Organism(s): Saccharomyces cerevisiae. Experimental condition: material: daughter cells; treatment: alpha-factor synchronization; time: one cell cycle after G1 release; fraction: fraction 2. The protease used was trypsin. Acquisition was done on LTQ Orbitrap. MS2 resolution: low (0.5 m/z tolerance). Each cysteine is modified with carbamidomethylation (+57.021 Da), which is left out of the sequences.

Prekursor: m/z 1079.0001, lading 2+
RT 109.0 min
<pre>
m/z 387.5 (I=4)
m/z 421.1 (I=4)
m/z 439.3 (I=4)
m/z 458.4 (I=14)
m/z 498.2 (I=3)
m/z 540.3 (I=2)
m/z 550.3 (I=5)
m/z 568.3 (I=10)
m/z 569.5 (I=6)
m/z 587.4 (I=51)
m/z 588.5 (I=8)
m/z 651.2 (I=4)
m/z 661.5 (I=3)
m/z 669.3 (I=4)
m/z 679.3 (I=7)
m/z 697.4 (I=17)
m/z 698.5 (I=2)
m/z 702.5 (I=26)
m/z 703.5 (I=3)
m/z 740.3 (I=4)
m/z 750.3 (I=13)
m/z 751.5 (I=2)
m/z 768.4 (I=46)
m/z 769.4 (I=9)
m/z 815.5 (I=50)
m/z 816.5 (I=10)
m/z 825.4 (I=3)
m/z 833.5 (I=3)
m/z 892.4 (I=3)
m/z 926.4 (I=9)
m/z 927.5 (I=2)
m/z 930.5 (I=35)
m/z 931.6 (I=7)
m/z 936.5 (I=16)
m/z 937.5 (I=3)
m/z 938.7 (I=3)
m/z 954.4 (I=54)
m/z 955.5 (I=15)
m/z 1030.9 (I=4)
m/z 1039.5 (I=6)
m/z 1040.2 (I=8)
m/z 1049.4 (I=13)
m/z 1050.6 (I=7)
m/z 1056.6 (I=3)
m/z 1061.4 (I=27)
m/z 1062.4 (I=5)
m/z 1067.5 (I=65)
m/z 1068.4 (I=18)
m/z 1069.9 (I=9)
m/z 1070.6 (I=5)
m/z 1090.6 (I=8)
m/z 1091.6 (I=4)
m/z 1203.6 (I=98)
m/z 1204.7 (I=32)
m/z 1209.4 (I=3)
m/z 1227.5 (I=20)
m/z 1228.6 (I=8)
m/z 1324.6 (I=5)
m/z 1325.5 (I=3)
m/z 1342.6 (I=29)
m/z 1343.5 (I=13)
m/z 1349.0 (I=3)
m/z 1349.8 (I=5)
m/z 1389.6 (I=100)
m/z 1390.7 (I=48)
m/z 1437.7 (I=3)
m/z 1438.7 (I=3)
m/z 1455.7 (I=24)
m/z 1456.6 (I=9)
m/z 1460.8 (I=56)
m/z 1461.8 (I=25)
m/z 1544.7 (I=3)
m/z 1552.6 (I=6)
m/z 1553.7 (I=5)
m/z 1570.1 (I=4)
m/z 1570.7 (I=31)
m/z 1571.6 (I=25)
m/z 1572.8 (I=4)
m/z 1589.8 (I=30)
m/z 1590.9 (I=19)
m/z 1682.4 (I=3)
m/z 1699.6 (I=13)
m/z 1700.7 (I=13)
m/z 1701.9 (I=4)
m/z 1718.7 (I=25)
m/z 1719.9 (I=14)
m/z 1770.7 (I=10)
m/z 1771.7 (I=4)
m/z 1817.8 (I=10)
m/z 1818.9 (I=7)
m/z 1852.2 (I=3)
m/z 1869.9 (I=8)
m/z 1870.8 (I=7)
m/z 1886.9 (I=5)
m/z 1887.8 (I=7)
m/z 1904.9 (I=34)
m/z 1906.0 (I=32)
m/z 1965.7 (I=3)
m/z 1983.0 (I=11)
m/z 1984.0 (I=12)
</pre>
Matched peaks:
458.4 y_4
587.4 y_5
702.5 y_6
815.5 y_7
930.5 y_8
1090.6 y_9
1203.6 y_10
1389.6 y_11
1460.8 y_12
1589.8 y_13
1718.7 y_14
1817.8 y_15
1904.9 y_16
439.3 b_4
568.3 b_5
697.4 b_6
768.4 b_7
954.4 b_8
1067.5 b_9
1227.5 b_10
1342.6 b_11
1455.7 b_12
1570.7 b_13
1699.6 b_14
1770.7 b_15
1869.9 b_16
1983.0 b_17
1886.9 y_16-18
1887.8 y_16-17
421.1 b_4-18
550.3 b_5-18
679.3 b_6-18
750.3 b_7-18
936.5 b_8-18
1324.6 b_11-18
1437.7 b_12-18
1552.6 b_13-18
540.3 a_5
669.3 a_6
740.3 a_7
926.4 a_8
1069.9 p-18^2
588.5 y_5 iso1
698.5 b_6 iso1
703.5 y_6 iso1
751.5 b_7-18 iso1
769.4 b_7 iso1
816.5 y_7 iso1
931.6 y_8 iso1
937.5 b_8-18 iso1
955.5 b_8 iso1
1068.4 b_9 iso1
1091.6 y_9 iso1
1204.7 y_10 iso1
1228.6 b_10 iso1
1325.5 b_11-18 iso1
1343.5 b_11 iso1
1390.7 y_11 iso1
1456.6 b_12 iso1
1461.8 y_12 iso1
1553.7 b_13-18 iso1
1571.6 b_13 iso1
1590.9 y_13 iso1
1700.7 b_14 iso1
1719.9 y_14 iso1
1771.7 b_15 iso1
1818.9 y_15 iso1
1870.8 b_16 iso1
1906.0 y_16 iso1
1984.0 b_17 iso1
Plausible peptides:
1. HDSVEEAWLCDIDEAVIR | near certain, 99%
Modifications: only the fixed ones
Formula: C92H141N25O33S
Monoisotopic mass: 2155.9844 Da
Mass error: +0.6 ppm
Intensity explained: 90%
Cleavages seen: 16 of 17
From protein: Spermidine synthase SPE3 (SPE3, Q12074)
Neutral mass: 2155.986 Da